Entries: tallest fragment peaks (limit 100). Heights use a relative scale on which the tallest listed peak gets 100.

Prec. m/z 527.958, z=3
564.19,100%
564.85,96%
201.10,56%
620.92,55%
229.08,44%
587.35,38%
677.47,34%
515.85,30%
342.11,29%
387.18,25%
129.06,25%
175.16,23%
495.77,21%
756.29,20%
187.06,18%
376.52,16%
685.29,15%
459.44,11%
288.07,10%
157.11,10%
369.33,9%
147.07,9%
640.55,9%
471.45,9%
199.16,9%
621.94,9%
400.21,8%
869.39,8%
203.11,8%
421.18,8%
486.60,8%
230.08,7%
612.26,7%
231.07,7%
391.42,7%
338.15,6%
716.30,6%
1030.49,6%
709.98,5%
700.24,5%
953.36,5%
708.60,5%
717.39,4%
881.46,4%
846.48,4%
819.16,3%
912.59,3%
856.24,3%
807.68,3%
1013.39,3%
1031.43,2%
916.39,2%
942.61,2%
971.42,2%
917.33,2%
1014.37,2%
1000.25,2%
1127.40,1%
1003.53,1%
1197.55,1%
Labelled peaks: y(1) +R = 175.16, y(3) +KR = 459.44, y(6) +EEE = 846.48, y(8) +PS = 1030.49, y(8)(2+) = 515.85, y(9)(2+) +P = 564.19, y(9)(3+) = 376.52, y(10)(2+) +L = 620.92, y(11)(2+) +L = 677.47, b(2) +DL = 229.08, b(3) +L = 342.11, y(1)-18 = 157.11, y(7)-17 = 916.39, a(2) = 201.10, y(8) 13C = 1031.43
Likeliest peptide: DLLLPPSEEEKRR - near certain
Modified residues: none | Chemical formula: C68H116N20O23 | Monoisotopic mass: 1580.8522 Da | Explained intensity: 48% | Bond coverage: 7 of 12 | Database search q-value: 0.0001 | Residues whose order the peaks leave open: D1-L2, P6-S7, K11-R12

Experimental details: Material from Xenopus laevis was analysed. Experimental condition: material: egg extract; extract: biotinylated H3.3 N-terminal tail peptide pull-down, streptavidin beads. The digestion used trypsin. MS/MS on Orbitrap Fusion, fragmentation by HCD. MS2 resolution: low (0.5 m/z tolerance).